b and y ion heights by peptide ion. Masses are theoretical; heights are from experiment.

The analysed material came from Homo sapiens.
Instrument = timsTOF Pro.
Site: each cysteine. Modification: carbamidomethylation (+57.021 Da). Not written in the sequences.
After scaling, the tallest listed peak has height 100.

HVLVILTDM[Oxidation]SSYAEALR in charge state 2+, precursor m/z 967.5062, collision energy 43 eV
<peaks>
1485.725 [26] "y13"
1375.693 [27] "b12"
1372.641 [30] "y12"
1259.557 [32] "y11"
1158.510 [8] "y10"
1043.483 [7] "y9"
1038.565 [42] "b9"
896.447 [32] "y8"
891.530 [34] "b8"
809.415 [16] "y7"
776.503 [34] "b7"
722.383 [33] "y6"
675.455 [58] "b6"
562.371 [85] "b5"
559.320 [24] "y5"
488.283 [60] "y4"
449.287 [100] "b4"
359.240 [28] "y3"
350.219 [89] "b3"
237.135 [61] "b2"
</peaks>

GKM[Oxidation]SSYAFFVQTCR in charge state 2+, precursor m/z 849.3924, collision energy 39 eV
<peaks>
1278.594 [54] "y10"
1028.498 [13] "y8"
957.461 [64] "y7"
810.393 [37] "y6"
741.324 [64] "b7"
670.286 [82] "b6"
663.324 [100] "y5"
564.256 [76] "y4"
436.197 [29] "y3"
420.191 [32] "b4"
</peaks>

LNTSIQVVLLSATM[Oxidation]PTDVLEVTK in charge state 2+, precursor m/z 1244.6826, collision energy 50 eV
<peaks>
1520.788 [9] "y14"
1407.704 [21] "y13"
1340.778 [20] "b13"
1320.672 [12] "y12"
1249.634 [31] "y11"
1168.694 [25] "b11"
1148.587 [48] "y10"
1081.662 [36] "b10"
1001.551 [84] "y9"
968.578 [40] "b9"
904.499 [55] "y8"
855.493 [100] "b8"
803.451 [44] "y7"
756.425 [52] "b7"
688.424 [20] "y6"
657.357 [93] "b6"
589.356 [91] "y5"
529.298 [62] "b5"
476.271 [60] "y4"
416.214 [75] "b4"
347.229 [75] "y3"
248.160 [58] "y2"
</peaks>

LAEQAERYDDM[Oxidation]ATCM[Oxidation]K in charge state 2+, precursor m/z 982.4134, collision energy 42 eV
<peaks>
1510.648 [11] "b13"
1191.528 [65] "b10"
961.474 [11] "b8"
888.326 [51] "y7"
798.410 [25] "b7"
773.299 [49] "y6"
642.309 [38] "b6"
626.264 [38] "y5"
555.227 [53] "y4"
513.267 [13] "b5"
454.179 [100] "y3"
</peaks>

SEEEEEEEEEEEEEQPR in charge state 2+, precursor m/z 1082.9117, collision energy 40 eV
<peaks>
1378.465 [20] "b11"
1303.528 [52] "y10"
1249.423 [39] "b10"
1045.443 [45] "y8"
991.337 [32] "b8"
916.401 [31] "y7"
862.295 [39] "b7"
787.358 [70] "y6"
733.252 [71] "b6"
658.315 [43] "y5"
604.210 [41] "b5"
529.273 [55] "y4"
475.167 [47] "b4"
400.230 [45] "y3"
346.124 [57] "b3"
272.172 [100] "y2"
</peaks>

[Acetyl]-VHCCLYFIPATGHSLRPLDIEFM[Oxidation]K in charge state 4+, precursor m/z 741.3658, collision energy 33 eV
<peaks>
1303.596 [8] "b10"
1140.556 [12] "b19 2+"
1135.506 [14] "b8"
1126.083 [24] "y19 2+"
1044.551 [15] "y18 2+"
1022.422 [22] "b7"
1008.507 [13] "y8"
971.017 [27] "y17 2+"
914.475 [83] "y16 2+"
875.354 [59] "b6"
865.948 [21] "y15 2+"
830.430 [34] "y14 2+"
798.370 [15] "y6"
779.906 [24] "y13 2+"
751.395 [22] "y12 2+"
731.336 [14] "b12 2+"
712.291 [100] "b5"
683.343 [18] "y5"
682.866 [10] "y11 2+"
639.350 [14] "y10 2+"
616.783 [17] "b9 2+"
599.206 [16] "b4"
582.808 [16] "y9 2+"
570.259 [15] "y4"
568.257 [16] "b8 2+"
511.715 [30] "b7 2+"
441.217 [24] "y3"
439.176 [6] "b3"
438.181 [27] "b6 2+"
356.649 [36] "b5 2+"
294.148 [9] "y2"
279.145 [26] "b2"
</peaks>

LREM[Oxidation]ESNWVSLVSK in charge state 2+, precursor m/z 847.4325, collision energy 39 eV
<peaks>
1460.720 [11] "b12"
1361.652 [13] "b11"
1295.630 [30] "y11"
1161.536 [23] "b9"
1062.467 [64] "b8"
876.388 [71] "b7"
818.477 [12] "y7"
533.329 [55] "y5"
446.297 [44] "y4"
333.213 [28] "y3"
234.145 [100] "y2"
</peaks>

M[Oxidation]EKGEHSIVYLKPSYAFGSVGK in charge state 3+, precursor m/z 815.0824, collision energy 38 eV
<peaks>
1416.752 [27] "y13"
1303.635 [32] "b11"
1253.689 [13] "y12"
1190.551 [7] "b10"
1149.067 [34] "b21 2+"
1140.605 [14] "y11"
1120.556 [20] "b20 2+"
1084.081 [31] "y20 2+"
1071.022 [54] "b19 2+"
1027.506 [7] "b18 2+"
1027.488 [32] "b9"
1020.033 [33] "y19 2+"
1012.510 [60] "y10"
991.523 [37] "y18 2+"
928.419 [29] "b8"
927.001 [34] "y17 2+"
915.457 [7] "y9"
828.425 [36] "y8"
815.335 [6] "b7"
814.956 [13] "y15 2+"
808.411 [24] "b14 2+"
764.895 [22] "b13 2+"
758.414 [43] "y14 2+"
728.303 [24] "b6"
716.369 [62] "b12 2+"
708.880 [38] "y13 2+"
665.362 [36] "y7"
652.321 [34] "b11 2+"
595.779 [100] "b10 2+"
594.325 [34] "y6"
591.244 [38] "b5"
570.806 [60] "y11 2+"
514.247 [73] "b9 2+"
506.759 [36] "y10 2+"
464.713 [38] "b8 2+"
458.232 [14] "y9 2+"
447.256 [47] "y5"
408.171 [36] "b7 2+"
390.235 [36] "y4"
303.203 [46] "y3"
277.085 [35] "b2"
</peaks>

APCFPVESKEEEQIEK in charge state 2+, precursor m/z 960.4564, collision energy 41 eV
<peaks>
1347.664 [38] "y11"
1119.553 [44] "y9"
1032.521 [36] "y8"
904.426 [62] "y7"
888.392 [27] "b8"
801.360 [29] "b7"
775.383 [23] "y6"
573.249 [42] "b5"
517.298 [72] "y4"
476.196 [100] "b4"
389.239 [11] "y3"
329.128 [73] "b3"
</peaks>

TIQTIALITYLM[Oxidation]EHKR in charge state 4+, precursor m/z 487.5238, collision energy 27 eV
<peaks>
1093.546 [16] "y8"
992.498 [34] "y7"
829.435 [7] "y6"
741.451 [15] "b7"
716.351 [59] "y5"
695.879 [37] "y11 2+"
660.361 [56] "y10 2+"
628.366 [41] "b6"
603.819 [43] "y9 2+"
569.315 [27] "y4"
557.329 [57] "b5"
547.277 [100] "y8 2+"
496.753 [38] "y7 2+"
444.245 [20] "b4"
440.273 [39] "y3"
415.221 [31] "y6 2+"
358.679 [59] "y5 2+"
303.214 [45] "y2"
215.139 [79] "b2"
</peaks>

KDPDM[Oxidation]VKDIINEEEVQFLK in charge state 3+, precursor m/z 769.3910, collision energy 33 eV
<peaks>
1361.731 [7] "y11"
1285.646 [16] "b11"
1248.647 [16] "y10"
1171.603 [8] "b10"
1135.563 [62] "y9"
1089.535 [33] "y18 2+"
1080.530 [38] "b18 2+"
1058.519 [30] "b9"
1032.022 [61] "y17 2+"
1023.988 [19] "b17 2+"
1021.520 [54] "y8"
983.496 [27] "y16 2+"
950.454 [30] "b16 2+"
945.435 [10] "b8"
925.982 [19] "y15 2+"
892.477 [38] "y7"
886.425 [32] "b15 2+"
852.464 [43] "y14 2+"
836.890 [48] "b14 2+"
830.408 [8] "b7"
802.930 [44] "y13 2+"
772.369 [58] "b13 2+"
763.435 [33] "y6"
702.313 [52] "b6"
681.369 [41] "y11 2+"
643.326 [58] "b11 2+"
634.392 [8] "y5"
603.244 [41] "b5"
586.305 [51] "b10 2+"
568.285 [46] "y9 2+"
535.324 [24] "y4"
529.763 [100] "b9 2+"
473.221 [46] "b8 2+"
456.209 [46] "b4"
407.265 [54] "y3"
268.166 [24] "y4 2+"
260.197 [78] "y2"
244.129 [46] "b2"
</peaks>